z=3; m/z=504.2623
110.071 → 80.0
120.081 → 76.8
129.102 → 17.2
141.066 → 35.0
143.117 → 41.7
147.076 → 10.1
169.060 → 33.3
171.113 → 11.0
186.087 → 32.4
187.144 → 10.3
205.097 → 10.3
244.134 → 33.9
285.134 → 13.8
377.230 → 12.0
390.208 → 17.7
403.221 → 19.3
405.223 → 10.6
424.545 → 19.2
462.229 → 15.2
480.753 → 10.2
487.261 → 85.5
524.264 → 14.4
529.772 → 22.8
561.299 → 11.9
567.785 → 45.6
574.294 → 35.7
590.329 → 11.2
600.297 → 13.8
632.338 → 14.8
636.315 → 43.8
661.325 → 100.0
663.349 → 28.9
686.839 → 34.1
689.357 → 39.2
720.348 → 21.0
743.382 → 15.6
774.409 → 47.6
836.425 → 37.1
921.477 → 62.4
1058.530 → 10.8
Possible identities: {"ANGPLHFISSPSRQ": "99%"}
Modifications: none
Chemical formula: C66H103N21O20
Theoretical neutral mass: 1509.7688 Da
Bond coverage: 9 of 13
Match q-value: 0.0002
Precursor neutral mass: 1509.765 Da
Cleavage: one end was not made by the enzyme
Labelled peaks: imm(H) 110.07; imm(F) 120.08; y1 147.08; b2-NH3 169.06; b2 186.09; y4²⁺ 244.13; internal HF 285.13; y3 390.21; internal GPLH 405.22; y4 487.26; y9²⁺ 529.77; y5 574.29; y6 661.33; y12²⁺ 663.35; b7-NH3 720.35; y7 774.41; y8 921.48; y9 1058.53

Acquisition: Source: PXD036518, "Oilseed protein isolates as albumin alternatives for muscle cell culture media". Sample details: organism: Brassica napus; material: rapeseed protein isolate; extract: alkaline extraction, acid precipitation, soluble at pH 7.2, ultrafiltration 3 kDa. The enzyme used for digestion was trypsin. The fragmentation method was HCD, and the measurements were made on Orbitrap Exploris 480.